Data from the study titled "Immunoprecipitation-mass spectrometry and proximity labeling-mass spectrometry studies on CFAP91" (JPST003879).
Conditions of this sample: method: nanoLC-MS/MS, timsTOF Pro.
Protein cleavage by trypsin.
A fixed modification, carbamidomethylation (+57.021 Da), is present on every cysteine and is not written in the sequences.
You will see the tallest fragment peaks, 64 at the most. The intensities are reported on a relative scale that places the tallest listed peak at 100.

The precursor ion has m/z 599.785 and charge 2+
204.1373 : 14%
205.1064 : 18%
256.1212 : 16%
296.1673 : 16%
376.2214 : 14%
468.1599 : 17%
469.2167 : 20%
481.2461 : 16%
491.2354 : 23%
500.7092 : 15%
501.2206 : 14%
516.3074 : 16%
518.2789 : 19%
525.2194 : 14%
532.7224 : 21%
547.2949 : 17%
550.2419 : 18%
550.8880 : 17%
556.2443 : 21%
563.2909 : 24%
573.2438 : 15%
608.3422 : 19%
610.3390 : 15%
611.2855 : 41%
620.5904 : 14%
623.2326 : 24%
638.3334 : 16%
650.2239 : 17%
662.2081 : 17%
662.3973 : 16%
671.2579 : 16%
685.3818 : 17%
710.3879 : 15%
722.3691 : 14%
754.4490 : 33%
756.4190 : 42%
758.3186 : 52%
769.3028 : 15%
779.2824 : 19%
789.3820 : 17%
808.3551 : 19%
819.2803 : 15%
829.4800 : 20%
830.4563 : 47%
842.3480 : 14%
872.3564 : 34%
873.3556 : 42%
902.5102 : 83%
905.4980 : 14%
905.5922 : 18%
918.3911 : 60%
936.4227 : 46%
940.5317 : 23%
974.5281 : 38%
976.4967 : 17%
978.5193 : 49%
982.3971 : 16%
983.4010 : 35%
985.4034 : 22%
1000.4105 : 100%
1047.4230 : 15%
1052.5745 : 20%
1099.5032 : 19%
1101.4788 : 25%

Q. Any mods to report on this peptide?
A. Yes. To report: oxidation on M5.

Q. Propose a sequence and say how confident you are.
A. VVQNM(ox)MFEGK [probable]

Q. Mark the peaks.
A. 204.14 y2; 500.71 y8^2; 550.24 y9^2; 611.29 y5; 758.32 y6; 808.36 y7-64; 872.36 y7; 936.42 y8-64; 982.40 y8-18; 983.40 y8-17; 1000.41 y8; 1099.50 y9

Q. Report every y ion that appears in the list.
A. y2, y5, y6, y7, y8 and y9.

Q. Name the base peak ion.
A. The peak at m/z 1000.4105 belongs to y8, i.e. the last 8 residues (QNMMFEGK), charge 1+.

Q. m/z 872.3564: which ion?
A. The ion observed at m/z 872.3564 is y7. It represents the last 7 residues (NMMFEGK), charge 1+.